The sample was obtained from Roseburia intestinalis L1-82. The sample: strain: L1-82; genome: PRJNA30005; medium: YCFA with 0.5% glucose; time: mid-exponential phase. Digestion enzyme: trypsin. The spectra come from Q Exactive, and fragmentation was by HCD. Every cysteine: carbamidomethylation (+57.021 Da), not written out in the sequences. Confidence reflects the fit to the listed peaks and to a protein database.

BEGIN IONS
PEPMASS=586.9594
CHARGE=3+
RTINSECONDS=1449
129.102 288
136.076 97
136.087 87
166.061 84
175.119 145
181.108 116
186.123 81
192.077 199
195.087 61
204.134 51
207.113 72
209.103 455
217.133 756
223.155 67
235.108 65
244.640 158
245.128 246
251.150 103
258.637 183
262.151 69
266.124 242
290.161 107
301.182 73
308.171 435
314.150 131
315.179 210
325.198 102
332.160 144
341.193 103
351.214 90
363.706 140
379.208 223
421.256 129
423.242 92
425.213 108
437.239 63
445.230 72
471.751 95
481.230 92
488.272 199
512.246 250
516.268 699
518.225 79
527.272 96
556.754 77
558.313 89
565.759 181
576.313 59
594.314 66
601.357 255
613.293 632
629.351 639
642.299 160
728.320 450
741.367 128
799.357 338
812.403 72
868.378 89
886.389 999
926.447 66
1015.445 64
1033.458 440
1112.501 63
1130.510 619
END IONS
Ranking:
1. AHGIHLPFSADTSYSR: confident, 99%
Modified residues: none | Theoretical neutral mass: 1757.8485 Da | Bond coverage: 14 of 15 | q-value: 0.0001 | Protein's organism: Roseburia intestinalis | Neutral mass: 1757.856 Da
Ions assigned: {"136.08": "imm. Y", "175.12": "y(1)", "181.11": "a(2)", "195.09": "internal HG", "207.11": "internal FS-28", "209.10": "b(2)", "217.13": "internal PF-28", "223.16": "internal IH-28", "235.11": "internal FS", "245.13": "internal PF", "251.15": "internal IH", "258.64": "b(5)^2", "262.15": "y(2)", "266.12": "b(3)", "308.17": "internal HGI", "314.15": "internal PFS-18", "315.18": "b(6)^2", "332.16": "internal PFS", "351.21": "a(4)", "363.71": "b(7)^2", "379.21": "b(4)", "421.26": "internal GIHL", "425.21": "y(3)", "437.24": "b(8)^2", "445.23": "internal HGIH", "471.75": "b(9)-18^2", "488.27": "a(5)", "512.25": "y(4)", "516.27": "b(5)", "518.23": "internal PFSAD", "556.75": "y(10)-18^2", "565.76": "y(10)^2", "601.36": "a(6)", "613.29": "y(5)", "629.35": "b(6)", "728.32": "y(6)", "799.36": "y(7)", "868.38": "y(8)-18", "886.39": "y(8)", "1015.45": "y(9)-18", "1033.46": "y(9)", "1112.50": "y(10)-18", "1130.51": "y(10)"}